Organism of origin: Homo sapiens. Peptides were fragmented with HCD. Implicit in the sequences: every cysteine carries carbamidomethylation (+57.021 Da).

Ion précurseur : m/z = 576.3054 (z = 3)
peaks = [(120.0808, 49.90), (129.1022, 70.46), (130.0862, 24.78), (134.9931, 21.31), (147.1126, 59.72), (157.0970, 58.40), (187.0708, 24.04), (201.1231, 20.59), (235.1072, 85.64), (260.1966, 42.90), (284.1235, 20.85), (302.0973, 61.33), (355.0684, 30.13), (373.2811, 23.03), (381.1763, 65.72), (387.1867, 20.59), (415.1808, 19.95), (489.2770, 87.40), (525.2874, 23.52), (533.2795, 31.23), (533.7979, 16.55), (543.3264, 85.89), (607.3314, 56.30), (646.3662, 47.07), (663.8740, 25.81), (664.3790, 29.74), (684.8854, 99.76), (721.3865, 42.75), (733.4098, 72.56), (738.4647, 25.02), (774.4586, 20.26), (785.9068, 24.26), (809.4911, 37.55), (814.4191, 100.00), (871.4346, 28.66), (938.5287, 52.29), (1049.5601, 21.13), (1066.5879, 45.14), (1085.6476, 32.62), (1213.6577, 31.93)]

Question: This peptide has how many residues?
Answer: The peptide is 15 residues long.

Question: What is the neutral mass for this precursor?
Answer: 1725.894 Da, i.e. (m/z − 1.00728) × 3.

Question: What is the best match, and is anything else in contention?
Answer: VGEDLFQEAHEVILK 0.99

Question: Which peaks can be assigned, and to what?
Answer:
ion	m/z
imm F	120.0808
a2	129.1022
y1-NH3	130.0862
y1	147.1126
b2	157.0970
internal-GE	187.0708
y2	260.1966
internal-GED	302.0973
y3	373.2811
internal-GEDL	415.1808
y9-NH3++	525.2874
y9++	533.7979
y10++	607.3314
y11++	663.8740
y11++ isotope	664.3790
y12++	721.3865
y13++	785.9068
y7	809.4911
y14++	814.4191
y8	938.5287
y9-NH3	1049.5601
y9	1066.5879
y10	1213.6577

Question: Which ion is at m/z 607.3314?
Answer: The m/z 607.3314 peak is y10++, meaning the last 10 residues (FQEAHEVILK), charge 2+.